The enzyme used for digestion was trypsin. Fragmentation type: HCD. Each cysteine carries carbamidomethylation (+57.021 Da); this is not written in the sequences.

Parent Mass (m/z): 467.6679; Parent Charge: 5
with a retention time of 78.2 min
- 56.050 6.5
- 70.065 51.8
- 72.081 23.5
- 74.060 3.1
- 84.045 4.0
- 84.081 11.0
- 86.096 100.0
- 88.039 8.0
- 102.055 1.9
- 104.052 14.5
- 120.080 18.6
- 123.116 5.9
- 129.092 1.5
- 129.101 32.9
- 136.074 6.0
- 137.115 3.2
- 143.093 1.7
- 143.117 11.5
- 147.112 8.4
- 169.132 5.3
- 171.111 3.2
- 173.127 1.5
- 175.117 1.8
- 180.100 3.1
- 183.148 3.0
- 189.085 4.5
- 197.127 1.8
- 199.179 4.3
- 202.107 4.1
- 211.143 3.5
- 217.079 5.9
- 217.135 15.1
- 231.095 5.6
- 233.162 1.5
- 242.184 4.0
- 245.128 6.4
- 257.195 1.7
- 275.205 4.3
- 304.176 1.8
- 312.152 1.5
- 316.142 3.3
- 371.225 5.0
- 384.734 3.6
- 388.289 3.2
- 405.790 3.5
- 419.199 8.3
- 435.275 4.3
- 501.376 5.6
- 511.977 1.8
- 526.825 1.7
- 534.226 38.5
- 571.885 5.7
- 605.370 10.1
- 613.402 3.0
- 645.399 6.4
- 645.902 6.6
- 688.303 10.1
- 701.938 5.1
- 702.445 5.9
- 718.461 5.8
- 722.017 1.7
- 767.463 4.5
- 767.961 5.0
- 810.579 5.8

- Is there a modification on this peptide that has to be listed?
  Yes, as follows: oxidation on M10.

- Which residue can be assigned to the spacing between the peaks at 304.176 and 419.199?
  The observed gap, 115.023, agrees with the residue mass of aspartate (D), 115.027.

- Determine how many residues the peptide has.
  Number of residues: 20.

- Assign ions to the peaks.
  y1 +K at 147.11, y1^2 at 74.06, y2 +K at 275.21, y3 +L at 388.29, y4 +L at 501.38, y7 +PLV at 810.58, y7^2 at 405.79, y10^2 +GFK at 571.89, y11^2 +M[Oxidation] at 645.40, y12^2 +L at 701.94, y13^2 +M at 767.46, y13^3 at 511.98, b2 +RF at 304.18, b3 +D at 419.20, b4 +D at 534.23, b5^2 +P at 316.14, b6 +G at 688.30, y1-H2O at 129.10, y2-H2O at 257.20, y11-CH4SO^2 at 613.40, GL-CO internal at 143.12, GL internal at 171.11, PL-CO internal at 183.15, PL internal at 211.14, LM-CO internal at 217.14, LK internal at 242.18, LM internal at 245.13, imm P at 70.07, imm V at 72.08, imm K-NH3 at 84.08, imm L/I at 86.10, imm D at 88.04, imm M at 104.05, imm F at 120.08, y11^2+i at 645.90, y12^2+i at 702.45, y13^2+i at 767.96

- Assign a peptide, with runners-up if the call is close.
  RFDDPGLMLM[Oxidation]GFKPLVLLKK (0.98)

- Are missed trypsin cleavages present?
  Cleavage was missed after R1 and K19, for a total of 2.